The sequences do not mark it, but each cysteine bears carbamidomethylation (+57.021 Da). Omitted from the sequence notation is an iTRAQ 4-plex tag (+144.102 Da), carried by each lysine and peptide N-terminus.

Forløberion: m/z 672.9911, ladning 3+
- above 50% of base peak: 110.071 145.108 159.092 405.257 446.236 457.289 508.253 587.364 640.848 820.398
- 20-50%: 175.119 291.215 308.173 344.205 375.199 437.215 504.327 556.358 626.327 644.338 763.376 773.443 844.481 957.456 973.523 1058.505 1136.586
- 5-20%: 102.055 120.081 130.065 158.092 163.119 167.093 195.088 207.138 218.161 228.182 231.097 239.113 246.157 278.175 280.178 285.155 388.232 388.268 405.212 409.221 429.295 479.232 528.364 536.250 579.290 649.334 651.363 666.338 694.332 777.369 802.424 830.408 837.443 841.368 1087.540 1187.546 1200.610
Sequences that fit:
* TEAPTWETHGNLMTER - very strong, 99%
Mods: only the fixed ones | Elemental formula: C83[13C]3H133N24[15N]O29S | Theoretical neutral mass: 2015.9493 Da | Bonds covered: 13 of 15 | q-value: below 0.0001 | Order not fixed by the main ion series: P4-T5, T14-E15
Fragment annotation: E immonium at 102.055 | H immonium at 110.071 | whole tag at 145.108 | y1-NH3 at 158.092 | W immonium at 159.092 | y1 at 175.119 | a1 at 218.161 | b1 at 246.157 | internal GNL at 285.155 | b2 at 375.199 | y3 at 405.212 | b3 at 446.236 | y8^2 at 479.232 | y4 at 536.250 | b5-H2O at 626.327 | b5 at 644.338 | y5 at 649.334 | y6 at 763.376 | y13-H2O^2 at 777.369 | y7 at 820.398 | y8 at 957.456 | y9 at 1058.505 | y10 at 1187.546

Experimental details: Biological source: Mus musculus. Conditions of this sample: material: sperm; itraq mix: Cmtm4 knockout and wild type. Peptides were produced with trypsin as the protease. Instrument used: Q Exactive.